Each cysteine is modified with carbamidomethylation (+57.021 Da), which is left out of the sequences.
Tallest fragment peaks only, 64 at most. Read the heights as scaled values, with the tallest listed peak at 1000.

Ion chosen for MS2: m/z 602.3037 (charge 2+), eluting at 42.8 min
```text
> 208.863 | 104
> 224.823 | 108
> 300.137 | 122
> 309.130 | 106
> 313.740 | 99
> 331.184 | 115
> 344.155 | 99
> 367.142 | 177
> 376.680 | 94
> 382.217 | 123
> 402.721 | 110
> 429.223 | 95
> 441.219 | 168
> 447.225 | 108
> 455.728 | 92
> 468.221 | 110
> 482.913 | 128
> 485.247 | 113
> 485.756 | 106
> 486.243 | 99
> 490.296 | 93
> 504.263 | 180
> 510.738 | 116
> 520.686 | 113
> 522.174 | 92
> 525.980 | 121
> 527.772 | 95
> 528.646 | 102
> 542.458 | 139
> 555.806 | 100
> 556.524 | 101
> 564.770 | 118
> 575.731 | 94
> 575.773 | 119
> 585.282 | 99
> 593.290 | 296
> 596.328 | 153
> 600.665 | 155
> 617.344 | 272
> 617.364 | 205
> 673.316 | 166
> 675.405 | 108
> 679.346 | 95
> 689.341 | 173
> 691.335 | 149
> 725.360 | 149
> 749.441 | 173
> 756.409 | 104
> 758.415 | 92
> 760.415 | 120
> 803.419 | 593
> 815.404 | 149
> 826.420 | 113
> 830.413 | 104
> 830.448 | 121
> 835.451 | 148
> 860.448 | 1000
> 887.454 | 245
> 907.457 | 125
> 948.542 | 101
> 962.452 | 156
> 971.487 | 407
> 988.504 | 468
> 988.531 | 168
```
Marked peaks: 504.263: y4, 617.344: y5, 803.419: y6, 860.448: y7, 988.504: y8, 344.155: b3, 971.487: y8-NH3, 485.756: y8-H2O^2, 486.243: y8-NH3^2, 593.290: prec-H2O^2, 485.247: int. QGWL
Sequence: SQQGWLEIDK - 99%
PTMs: none
Monoisotopic mass: 1202.5932 Da
Precursor error: -0.3 ppm
Matched intensity: 35%
Bonds covered: 5 of 9
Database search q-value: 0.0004
From protein: Phosphatidate cytidylyltransferase, mitochondrial (TAMM41, Q96BW9)
Taxon: Homo sapiens
Precursor neutral mass: 1202.593 Da
Order not shown by the fragments: S1-Q2, E7-K10

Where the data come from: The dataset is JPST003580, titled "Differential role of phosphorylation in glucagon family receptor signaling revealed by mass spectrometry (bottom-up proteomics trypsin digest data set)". Sample source (organism): Homo sapiens. The sample: strain: FreeStyle 293-F; material: cells; treatment: vehicle (DMSO); time: 10 min. The protein sample was treated with trypsin for digestion.